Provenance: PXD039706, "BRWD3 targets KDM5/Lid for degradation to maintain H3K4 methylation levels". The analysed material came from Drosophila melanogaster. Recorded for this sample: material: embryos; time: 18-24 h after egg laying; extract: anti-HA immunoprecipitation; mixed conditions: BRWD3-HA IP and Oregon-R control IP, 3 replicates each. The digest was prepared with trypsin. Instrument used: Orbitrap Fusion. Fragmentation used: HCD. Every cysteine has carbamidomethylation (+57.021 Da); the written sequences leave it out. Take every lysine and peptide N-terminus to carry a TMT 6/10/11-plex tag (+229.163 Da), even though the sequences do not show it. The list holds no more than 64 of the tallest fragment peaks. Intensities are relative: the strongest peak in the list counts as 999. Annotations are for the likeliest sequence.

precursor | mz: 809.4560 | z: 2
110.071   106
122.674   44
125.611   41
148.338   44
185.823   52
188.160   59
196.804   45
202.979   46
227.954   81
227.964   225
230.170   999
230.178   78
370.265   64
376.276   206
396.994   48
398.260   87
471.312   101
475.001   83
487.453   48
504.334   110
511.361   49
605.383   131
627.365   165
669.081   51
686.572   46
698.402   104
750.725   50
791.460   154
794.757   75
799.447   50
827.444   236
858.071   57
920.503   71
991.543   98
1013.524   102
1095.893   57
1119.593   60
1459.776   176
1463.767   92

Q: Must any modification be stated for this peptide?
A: Nope.

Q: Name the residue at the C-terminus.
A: Lysine, K.

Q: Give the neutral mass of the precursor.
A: Computed: 1616.897 Da. Method: (m/z − 1.00728) × 2.

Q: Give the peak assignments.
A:
* 376.28 = y1
* 504.33 = y2
* 605.38 = y3
* 791.46 = y4
* 920.50 = y5
* 991.54 = y6
* 1119.59 = y7
* 398.26 = b2
* 627.37 = b4
* 698.40 = b5
* 827.44 = b6
* 1013.52 = b7
* 370.27 = a2
* 471.31 = a3
* 799.45 = a6
* 230.17 = tag ion

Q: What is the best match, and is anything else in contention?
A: PATQAEWTQK (prob. 99%)

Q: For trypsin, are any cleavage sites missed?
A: No site was missed.